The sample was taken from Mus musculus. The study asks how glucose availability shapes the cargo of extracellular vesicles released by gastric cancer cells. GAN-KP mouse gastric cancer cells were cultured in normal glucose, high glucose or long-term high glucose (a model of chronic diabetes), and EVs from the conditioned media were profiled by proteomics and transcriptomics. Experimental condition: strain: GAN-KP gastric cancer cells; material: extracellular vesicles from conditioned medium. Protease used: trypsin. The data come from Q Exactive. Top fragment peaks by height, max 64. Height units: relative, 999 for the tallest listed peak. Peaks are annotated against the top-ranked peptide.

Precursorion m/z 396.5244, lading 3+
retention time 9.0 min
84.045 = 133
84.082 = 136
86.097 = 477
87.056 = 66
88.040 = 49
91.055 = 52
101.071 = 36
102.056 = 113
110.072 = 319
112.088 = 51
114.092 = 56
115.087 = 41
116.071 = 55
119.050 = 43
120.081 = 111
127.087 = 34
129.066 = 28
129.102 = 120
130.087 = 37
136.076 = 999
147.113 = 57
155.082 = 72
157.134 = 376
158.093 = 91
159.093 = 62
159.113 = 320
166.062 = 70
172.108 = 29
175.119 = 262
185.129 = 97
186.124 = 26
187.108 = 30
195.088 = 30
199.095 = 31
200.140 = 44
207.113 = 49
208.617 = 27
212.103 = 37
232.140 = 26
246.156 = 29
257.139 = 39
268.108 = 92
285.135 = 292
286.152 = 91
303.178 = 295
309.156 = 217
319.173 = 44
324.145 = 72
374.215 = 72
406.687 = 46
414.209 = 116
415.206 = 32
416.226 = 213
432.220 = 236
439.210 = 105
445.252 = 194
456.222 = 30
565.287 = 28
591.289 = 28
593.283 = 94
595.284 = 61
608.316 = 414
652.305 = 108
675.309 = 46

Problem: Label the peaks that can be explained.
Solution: y1 = 175.119, y2 = 303.178, y3 = 432.220, y4 = 595.284, y5 = 652.305, b2 = 285.135, b4 = 439.210, b6 = 593.283, y1-NH3 = 158.093, y2-NH3 = 286.152, y3-H2O = 414.209, a2 = 257.139, a6 = 565.287, internal PG-CO = 127.087, internal PG = 155.082, internal GPG = 212.103, internal PGPG = 309.156, imm. E-H2O = 84.045, imm. Q = 101.071, imm. E = 102.056, imm. H = 110.072, imm. R-NH3 = 112.088, imm. F = 120.081, imm. Y = 136.076

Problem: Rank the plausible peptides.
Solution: FHPGPGYEQR (0.99)

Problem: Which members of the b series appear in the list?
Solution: b2, b4 and b6.

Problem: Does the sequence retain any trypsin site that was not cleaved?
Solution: Zero.